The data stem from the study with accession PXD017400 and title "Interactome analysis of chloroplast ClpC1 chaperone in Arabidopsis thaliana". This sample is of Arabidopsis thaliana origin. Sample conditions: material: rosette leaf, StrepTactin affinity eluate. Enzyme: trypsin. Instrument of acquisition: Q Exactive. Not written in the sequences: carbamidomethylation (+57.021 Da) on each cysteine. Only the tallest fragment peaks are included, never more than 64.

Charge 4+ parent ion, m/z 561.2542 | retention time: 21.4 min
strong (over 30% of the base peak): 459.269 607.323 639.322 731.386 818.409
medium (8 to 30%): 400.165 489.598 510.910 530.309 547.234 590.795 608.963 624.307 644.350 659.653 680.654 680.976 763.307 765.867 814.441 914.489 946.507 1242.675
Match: DSSEFFHDPSM[+15.9949]KSSNAGQVR (prob. 90%)
PTMs: oxidation on M11; Molecular formula: C93H140N28O35S; Neutral mass: 2240.988 Da
Fragment annotation: 400.17 internal FHD; 459.27 y4+; 530.31 y5+; 547.23 internal FFHD; 590.80 y11++; 607.32 y12-CH4SO++; 639.32 y12++; 644.35 y6+; 680.65 y18+++; 731.39 y7+; 818.41 y8+; 946.51 y9+